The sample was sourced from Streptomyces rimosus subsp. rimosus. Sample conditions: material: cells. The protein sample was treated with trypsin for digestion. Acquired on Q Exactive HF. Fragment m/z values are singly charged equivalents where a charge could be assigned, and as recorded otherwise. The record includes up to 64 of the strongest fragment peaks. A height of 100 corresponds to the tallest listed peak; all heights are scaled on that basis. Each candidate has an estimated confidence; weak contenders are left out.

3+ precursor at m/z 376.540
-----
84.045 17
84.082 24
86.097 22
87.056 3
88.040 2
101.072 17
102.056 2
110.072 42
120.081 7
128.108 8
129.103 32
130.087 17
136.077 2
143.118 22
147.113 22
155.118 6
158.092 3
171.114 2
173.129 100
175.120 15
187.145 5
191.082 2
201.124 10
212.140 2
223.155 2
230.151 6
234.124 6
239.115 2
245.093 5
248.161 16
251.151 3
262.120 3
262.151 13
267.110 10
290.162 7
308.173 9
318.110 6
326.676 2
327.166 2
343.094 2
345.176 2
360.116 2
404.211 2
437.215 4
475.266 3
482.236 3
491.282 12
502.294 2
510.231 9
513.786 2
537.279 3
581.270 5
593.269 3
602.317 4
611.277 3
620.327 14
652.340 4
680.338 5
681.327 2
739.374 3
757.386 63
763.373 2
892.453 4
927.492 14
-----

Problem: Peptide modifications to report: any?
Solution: No, nothing to report.

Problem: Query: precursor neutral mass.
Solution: First m/z − 1.00728, then × 3: 1126.598 Da.

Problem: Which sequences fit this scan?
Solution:
- TVGIHESGVTK (confidence 0.99)

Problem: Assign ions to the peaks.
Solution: y(1) = 147.113 | y(2) = 248.161 | y(5) = 491.282 | y(6) = 620.327 | y(7) = 757.386 | y(9) = 927.492 | y(10)^2 = 513.786 | b(2) = 201.124 | y(1)-18 = 129.103 | y(1)-17 = 130.087 | y(6)-18 = 602.317 | y(7)-18 = 739.374 | b(8)-18 = 763.373 | a(2) = 173.129 | a(3) = 230.151 | int. GI-28 = 143.118 | int. GI = 171.114 | int. IH-28 = 223.155 | int. HE-28 = 239.115 | int. IH = 251.151 | int. HE = 267.110 | int. GIH = 308.173 | int. SGVT = 345.176 | int. GIHE = 437.215 | imm E-18 = 84.045 | imm K-17 = 84.082 | imm L/I = 86.097 | imm E = 102.056 | imm H = 110.072

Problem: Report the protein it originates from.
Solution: Protein translocase subunit SecA (secA, A0ABY3Z7G9), residues 270 to 280.

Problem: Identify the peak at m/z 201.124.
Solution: Ion b(2) is the peak at m/z 201.124: the first 2 residues (TV), charge 1+.

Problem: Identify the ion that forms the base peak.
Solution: m/z 173.129 corresponds to a(2), i.e. the first 2 residues (TV), charge 1+, minus CO.